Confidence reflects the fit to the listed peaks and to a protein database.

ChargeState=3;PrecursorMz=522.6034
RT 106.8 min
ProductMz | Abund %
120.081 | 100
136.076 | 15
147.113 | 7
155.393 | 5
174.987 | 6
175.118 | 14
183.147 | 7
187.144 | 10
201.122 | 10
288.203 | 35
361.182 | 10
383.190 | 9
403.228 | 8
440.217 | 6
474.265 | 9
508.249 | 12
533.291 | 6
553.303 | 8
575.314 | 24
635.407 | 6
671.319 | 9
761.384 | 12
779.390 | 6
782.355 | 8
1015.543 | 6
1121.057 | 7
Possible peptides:
  LPVNESFGFTADLR [very high]
Modified residues: none; Chemical formula: C71H108N18O22; Bond coverage: 6 of 13; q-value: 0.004; Protein match: Elongation factor 2 (EEF2, P13639); Protein positions: 788-801; Observed mass: 1564.788 Da; Cleavage: one end was not made by the enzyme
Fragment matches:
120.081	immonium F
288.203	y2
575.314	y5
175.118	y1
761.384	y7-H2O
474.265	y4
403.228	y3
553.303	b5
183.147	a2

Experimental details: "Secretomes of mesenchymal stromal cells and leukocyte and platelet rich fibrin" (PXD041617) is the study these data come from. The sample under study is from Homo sapiens. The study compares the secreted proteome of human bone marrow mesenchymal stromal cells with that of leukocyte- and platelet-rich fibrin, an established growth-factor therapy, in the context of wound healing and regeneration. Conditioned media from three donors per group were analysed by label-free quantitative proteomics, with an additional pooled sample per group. Sample conditions: material: L-PRF conditioned medium; extract: conditioned medium, 3 kDa ultrafiltration. The digest was prepared with trypsin. Acquisition: HCD on LTQ Orbitrap Elite.